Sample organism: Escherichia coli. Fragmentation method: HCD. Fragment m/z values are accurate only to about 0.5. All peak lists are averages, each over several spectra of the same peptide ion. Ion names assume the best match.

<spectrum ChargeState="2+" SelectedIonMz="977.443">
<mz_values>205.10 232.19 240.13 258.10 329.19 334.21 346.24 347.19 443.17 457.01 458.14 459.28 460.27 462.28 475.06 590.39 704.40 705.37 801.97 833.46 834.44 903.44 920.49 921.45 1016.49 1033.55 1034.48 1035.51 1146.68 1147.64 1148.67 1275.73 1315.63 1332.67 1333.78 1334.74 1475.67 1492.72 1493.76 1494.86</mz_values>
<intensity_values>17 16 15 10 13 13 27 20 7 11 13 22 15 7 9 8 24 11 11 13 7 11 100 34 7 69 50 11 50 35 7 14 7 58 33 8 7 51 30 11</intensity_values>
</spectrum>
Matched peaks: 232.19 [y2 +GR], 346.24 [y3 +N], 459.28 [y4 +I], 590.39 [y5 +M], 704.40 [y6 +N], 833.46 [y7 +E], 920.49 [y8 +S], 1033.55 [y9 +L], 1146.68 [y10 +L], 1275.73 [y11 +E], 1332.67 [y12 +G], 1492.72 [y13 +C[Carbamidomethyl]], 205.10 [b2 +GF], 334.21 [b3 +E], 462.28 [b4 +Q], 329.19 [y3-NH3], 1315.63 [y12-NH3], 1475.67 [y13-NH3], 801.97 [y14-H2O++], 903.44 [b8-H2O or y8-NH3], 705.37 [y6 isotope], 834.44 [y7 isotope], 1147.64 [y10 isotope], 1333.78 [y12 isotope], 1493.76 [y13 isotope]
Potential peptides:
1) GFEQC[Carbamidomethyl]GELLSENMINGR - 99%
Calculated mass: 1952.8720 Da
Share of listed intensity explained: 74%
Organism: Escherichia coli